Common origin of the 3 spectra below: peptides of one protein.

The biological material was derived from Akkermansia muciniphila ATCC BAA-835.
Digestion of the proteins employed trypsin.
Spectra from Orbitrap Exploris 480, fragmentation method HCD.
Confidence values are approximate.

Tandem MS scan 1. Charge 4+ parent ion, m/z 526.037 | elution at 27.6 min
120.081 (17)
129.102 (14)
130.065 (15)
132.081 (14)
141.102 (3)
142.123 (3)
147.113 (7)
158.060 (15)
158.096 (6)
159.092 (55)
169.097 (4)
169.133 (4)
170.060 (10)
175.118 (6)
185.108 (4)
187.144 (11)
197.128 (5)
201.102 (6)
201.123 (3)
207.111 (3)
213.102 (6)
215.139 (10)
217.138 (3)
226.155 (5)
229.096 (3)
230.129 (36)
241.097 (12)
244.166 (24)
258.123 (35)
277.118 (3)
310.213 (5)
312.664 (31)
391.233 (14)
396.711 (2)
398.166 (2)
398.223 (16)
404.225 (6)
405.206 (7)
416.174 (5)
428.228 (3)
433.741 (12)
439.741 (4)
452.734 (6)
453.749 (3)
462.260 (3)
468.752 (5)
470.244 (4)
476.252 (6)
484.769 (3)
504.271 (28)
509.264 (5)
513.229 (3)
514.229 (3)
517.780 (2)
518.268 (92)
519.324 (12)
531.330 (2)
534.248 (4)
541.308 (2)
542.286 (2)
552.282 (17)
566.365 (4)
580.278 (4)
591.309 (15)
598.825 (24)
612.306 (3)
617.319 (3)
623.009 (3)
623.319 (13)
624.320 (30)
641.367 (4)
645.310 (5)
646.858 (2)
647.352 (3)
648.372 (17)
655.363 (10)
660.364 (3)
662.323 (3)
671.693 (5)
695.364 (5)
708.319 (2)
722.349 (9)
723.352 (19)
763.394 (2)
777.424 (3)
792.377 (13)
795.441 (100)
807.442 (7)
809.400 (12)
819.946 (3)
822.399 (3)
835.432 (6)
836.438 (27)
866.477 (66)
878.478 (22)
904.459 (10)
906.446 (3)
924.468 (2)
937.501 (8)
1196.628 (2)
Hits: {"SFKHLNQLLDLPAPGGTHR": "firm"}
Fragment annotation:
ion	m/z
y1	175.118
y4	470.244
y6	624.320
y6(2+)	312.664
y7	695.364
y8(2+)	396.711
y17(3+)	623.009
b7(2+)	428.228
b8(2+)	484.769
b9(2+)	541.308
b10	1196.628
b10(2+)	598.825
b11(2+)	655.363
y5-18	509.264
b8-17(2+)	476.252
b11-17(2+)	646.858
b15-18(2+)	807.442
b16-17(2+)	836.438
a2	207.111
F immonium	120.081
Another precursor seems to contribute: WAFEKFPK [z=2] - y1 147.113, y2 244.166, b2 258.123, y3 391.233, y4 519.324, y5 648.372, y6 795.441, b6 809.400, y7 866.477, b7 906.446

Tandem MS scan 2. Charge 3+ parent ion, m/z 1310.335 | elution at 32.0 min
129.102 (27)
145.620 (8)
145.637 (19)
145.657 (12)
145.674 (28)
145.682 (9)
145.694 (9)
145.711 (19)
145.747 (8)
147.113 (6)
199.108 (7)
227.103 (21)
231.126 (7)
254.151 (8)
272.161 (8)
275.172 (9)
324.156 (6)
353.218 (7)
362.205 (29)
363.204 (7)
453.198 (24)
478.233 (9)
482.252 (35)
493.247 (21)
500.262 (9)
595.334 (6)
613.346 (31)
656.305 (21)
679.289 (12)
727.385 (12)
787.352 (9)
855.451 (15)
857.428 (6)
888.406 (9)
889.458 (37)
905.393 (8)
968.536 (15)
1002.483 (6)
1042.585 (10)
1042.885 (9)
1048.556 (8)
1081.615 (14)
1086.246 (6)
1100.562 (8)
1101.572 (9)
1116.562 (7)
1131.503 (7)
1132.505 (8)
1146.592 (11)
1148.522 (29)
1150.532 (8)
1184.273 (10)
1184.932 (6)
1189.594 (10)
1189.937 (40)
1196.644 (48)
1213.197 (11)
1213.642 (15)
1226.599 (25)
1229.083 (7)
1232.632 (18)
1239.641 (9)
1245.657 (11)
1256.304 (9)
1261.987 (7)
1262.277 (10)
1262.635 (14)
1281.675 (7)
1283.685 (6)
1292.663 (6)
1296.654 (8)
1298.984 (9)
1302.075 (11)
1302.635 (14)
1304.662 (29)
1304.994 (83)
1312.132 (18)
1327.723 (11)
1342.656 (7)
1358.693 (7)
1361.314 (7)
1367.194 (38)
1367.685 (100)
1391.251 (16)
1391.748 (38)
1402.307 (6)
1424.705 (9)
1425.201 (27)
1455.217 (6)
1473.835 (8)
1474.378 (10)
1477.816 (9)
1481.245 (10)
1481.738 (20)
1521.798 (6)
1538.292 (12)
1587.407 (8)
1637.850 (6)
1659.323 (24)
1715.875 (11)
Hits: {"SFKHLNQLLDLPAPGGTHRIEVTQQPYTMYMSQK": "firm"}
Fragment annotation:
ion	m/z
y1	147.113
y2	275.172
y3	362.205
y4	493.247
y5	656.305
y6	787.352
y7	888.406
y9	1148.522
y21(2+)	1226.599
y24(2+)	1367.194
y25(2+)	1424.705
y26(2+)	1481.245
b3	363.204
b4	500.262
b5	613.346
b6	727.385
b7	855.451
b8	968.536
b9	1081.615
b10	1196.644
b13	1477.816
b25(2+)	1391.251
y1-18	129.102
y9-17	1131.503
b4-18	482.252
b5-18	595.334
precursor-17(3+)	1304.662
y9-17 M+1	1132.505
precursor-17(3+) M+1	1304.994
y24(2+) M+1	1367.685
b25(2+) M+1	1391.748
y25(2+) M+1	1425.201
y26(2+) M+1	1481.738

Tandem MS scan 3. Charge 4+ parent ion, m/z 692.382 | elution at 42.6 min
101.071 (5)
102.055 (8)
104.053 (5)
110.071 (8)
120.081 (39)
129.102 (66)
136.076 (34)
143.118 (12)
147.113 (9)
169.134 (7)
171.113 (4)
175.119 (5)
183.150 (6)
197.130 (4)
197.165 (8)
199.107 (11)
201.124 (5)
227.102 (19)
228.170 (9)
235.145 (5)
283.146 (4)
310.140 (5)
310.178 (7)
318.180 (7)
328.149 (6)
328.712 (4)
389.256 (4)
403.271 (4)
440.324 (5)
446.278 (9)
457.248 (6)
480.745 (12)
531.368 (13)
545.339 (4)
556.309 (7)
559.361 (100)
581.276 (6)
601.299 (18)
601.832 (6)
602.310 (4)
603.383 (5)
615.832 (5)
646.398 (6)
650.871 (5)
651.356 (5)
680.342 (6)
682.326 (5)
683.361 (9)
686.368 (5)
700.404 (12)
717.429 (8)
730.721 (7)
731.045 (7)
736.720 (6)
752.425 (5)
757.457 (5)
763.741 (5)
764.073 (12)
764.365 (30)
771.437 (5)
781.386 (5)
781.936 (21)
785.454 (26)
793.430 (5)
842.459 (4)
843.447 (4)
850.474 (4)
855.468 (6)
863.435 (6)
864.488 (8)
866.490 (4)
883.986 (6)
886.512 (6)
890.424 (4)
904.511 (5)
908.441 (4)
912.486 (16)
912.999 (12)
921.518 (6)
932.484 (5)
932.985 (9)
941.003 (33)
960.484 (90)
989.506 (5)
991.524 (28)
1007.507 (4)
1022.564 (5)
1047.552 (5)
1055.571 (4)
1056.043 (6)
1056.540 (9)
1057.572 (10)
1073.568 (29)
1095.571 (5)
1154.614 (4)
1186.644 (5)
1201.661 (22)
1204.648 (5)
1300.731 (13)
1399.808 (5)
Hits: {"KFLGLPETGGGFYVVKLPVYGSFYK": "firm"}
Fragment annotation:
ion	m/z
y1	147.113
y2	310.178
y3	457.248
y5	601.299
y6	764.365
y7	863.435
y8	960.484
y8(2+)	480.745
y9	1073.568
y10	1201.661
y11	1300.731
y11(2+)	650.871
y12	1399.808
y12(2+)	700.404
y13(2+)	781.936
y14(2+)	855.468
y15(2+)	883.986
y16(2+)	912.486
y17(2+)	941.003
y18(2+)	991.524
y19(2+)	1056.043
y20(3+)	736.720
y22(3+)	793.430
b3	389.256
b4	446.278
b5	559.361
b6(2+)	328.712
b7	785.454
b8	886.512
b11	1057.572
b12	1204.648
y1-18	129.102
y9-18	1055.571
y9-17	1056.540
y17-17(2+)	932.484
y20-18(2+)	1095.571
b12-18	1186.644
a5	531.368
a7	757.457
LG-28 internal	143.118
PV-28 internal	169.134
LG internal	171.113
PV internal	197.130
PE-28 internal	199.107
PE internal	227.102
VK internal	228.170
PET-18 internal	310.140
FLG internal	318.180
PET internal	328.149
VVKL internal	440.324
E immonium	102.055
F immonium	120.081
Y immonium	136.076
y17-17(2+) M+1	932.985

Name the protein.
Trypsin-like protein serine protease typically periplasmic contain C-terminal PDZ domain-like protein (Amuc_0670, B2UPX2).

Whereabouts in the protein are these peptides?
KFLGLPETGGGFYVVKLPVYGSFYK (277-301), SFKHLNQLLDLPAPGGTHR (473-491), SFKHLNQLLDLPAPGGTHRIEVTQQPYTMYMSQK (473-506).

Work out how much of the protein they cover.
59 of 526 residues, which is 11%.